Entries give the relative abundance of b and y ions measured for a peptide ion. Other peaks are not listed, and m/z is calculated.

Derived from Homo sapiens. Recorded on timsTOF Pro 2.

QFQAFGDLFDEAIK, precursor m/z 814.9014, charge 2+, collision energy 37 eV
276.134 | 57 = b2+; 331.234 | 82 = y3+; 404.193 | 82 = b3+; 475.230 | 81 = b4+
575.304 | 92 = y5+; 622.298 | 70 = b5+; 679.320 | 47 = b6+; 722.372 | 81 = y6+
835.456 | 80 = y7+; 907.431 | 46 = b8+; 1007.504 | 100 = y9+; 1154.573 | 30 = y10+
1169.526 | 61 = b10+; 1225.610 | 72 = y11+

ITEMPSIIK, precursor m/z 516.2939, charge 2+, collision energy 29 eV
344.182 | 30 = b3+; 460.313 | 38 = y4+; 557.366 | 32 = y5+; 659.307 | 32 = b6+
688.406 | 46 = y6+; 772.391 | 25 = b7+; 817.449 | 98 = y7+; 885.475 | 7 = b8+
918.496 | 100 = y8+

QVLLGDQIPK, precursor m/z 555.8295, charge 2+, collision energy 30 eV
228.134 | 7 = b2+; 244.166 | 30 = y2+; 341.218 | 22 = b3+; 357.250 | 10 = y3+
454.302 | 5 = b4+; 485.308 | 8 = y4+; 600.335 | 7 = y5+; 626.351 | 5 = b6+
657.357 | 100 = y6+; 754.409 | 12 = b7+; 770.441 | 61 = y7+; 867.493 | 9 = b8+
883.525 | 90 = y8+; 964.546 | 1 = b9+; 982.593 | 13 = y9+

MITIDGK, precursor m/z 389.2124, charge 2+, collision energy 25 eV
204.134 | 14 = y2+; 245.132 | 11 = b2+; 319.161 | 26 = y3+; 346.180 | 10 = b3+
432.245 | 9 = y4+; 533.293 | 100 = y5+; 646.377 | 46 = y6+

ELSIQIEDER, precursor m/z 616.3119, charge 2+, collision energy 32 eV
243.134 | 15 = b2+; 304.162 | 20 = y2+; 419.188 | 17 = y3+; 548.231 | 34 = y4+
661.315 | 100 = y5+; 989.490 | 4 = y8+

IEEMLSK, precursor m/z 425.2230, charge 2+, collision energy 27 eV
234.145 | 59 = y2+; 243.134 | 25 = b2+; 347.229 | 32 = y3+; 372.177 | 13 = b3+
478.269 | 19 = y4+; 503.217 | 14 = b4+; 607.312 | 67 = y5+; 703.333 | 23 = b6+
736.355 | 100 = y6+

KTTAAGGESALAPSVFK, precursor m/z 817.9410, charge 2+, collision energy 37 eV
294.181 | 69 = y2+; 393.250 | 50 = y3+; 473.272 | 94 = b5+; 577.334 | 100 = y5+
587.315 | 45 = b7+; 648.372 | 52 = y6+; 716.357 | 72 = b8+; 761.456 | 37 = y7+
803.389 | 48 = b9+; 874.427 | 50 = b10+; 919.525 | 53 = y9+; 987.511 | 12 = b11+
1048.567 | 29 = y10+; 1058.548 | 62 = b12+; 1105.589 | 35 = y11+; 1162.610 | 12 = y12+
1233.647 | 27 = y13+; 1341.701 | 13 = b15+; 1405.732 | 53 = y15+

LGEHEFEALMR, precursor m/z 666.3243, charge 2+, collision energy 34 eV
419.243 | 46 = y3+; 437.214 | 37 = b4+; 490.281 | 38 = y4+; 566.257 | 49 = b5+
619.323 | 40 = y5+; 713.325 | 51 = b6+; 766.392 | 54 = y6+; 842.368 | 30 = b7+
895.434 | 100 = y7+; 913.405 | 8 = b8+; 1026.489 | 18 = b9+; 1032.493 | 70 = y8+
1157.530 | 46 = b10+

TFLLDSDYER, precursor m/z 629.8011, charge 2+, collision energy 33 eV
249.123 | 31 = b2+; 362.207 | 35 = b3+; 467.225 | 17 = y3+; 475.292 | 12 = b4+
582.252 | 35 = y4+; 590.318 | 15 = b5+; 669.284 | 42 = y5+; 677.350 | 22 = b6+
784.311 | 54 = y6+; 897.395 | 100 = y7+; 1010.479 | 46 = y8+

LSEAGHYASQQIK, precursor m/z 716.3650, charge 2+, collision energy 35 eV
260.197 | 100 = y2+; 330.166 | 56 = b3+; 388.255 | 23 = y3+; 595.283 | 44 = b6+
603.346 | 43 = y5+; 674.383 | 41 = y6+; 758.347 | 52 = b7+; 829.384 | 38 = b8+
837.446 | 62 = y7+; 916.416 | 11 = b9+; 1031.527 | 58 = y9+; 1102.564 | 47 = y10+
1172.533 | 11 = b11+; 1231.607 | 13 = y11+; 1318.639 | 27 = y12+

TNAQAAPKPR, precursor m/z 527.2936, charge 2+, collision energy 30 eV
216.098 | 39 = b2+; 272.172 | 68 = y2+; 287.135 | 64 = b3+; 415.194 | 49 = b4+
486.231 | 56 = b5+; 497.319 | 44 = y4+; 557.268 | 20 = b6+; 568.357 | 78 = y5+
639.394 | 100 = y6+; 767.452 | 68 = y7+; 838.489 | 65 = y8+; 952.532 | 23 = y9+

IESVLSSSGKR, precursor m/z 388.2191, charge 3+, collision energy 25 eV
267.653 | 63 = y5++; 311.169 | 47 = y6++; 360.235 | 61 = y3+; 417.246 | 8 = y8++
447.267 | 36 = y4+; 460.762 | 84 = y9++; 534.299 | 52 = y5+; 621.331 | 99 = y6+
734.416 | 100 = y7+; 833.484 | 17 = y8+; 920.516 | 7 = y9+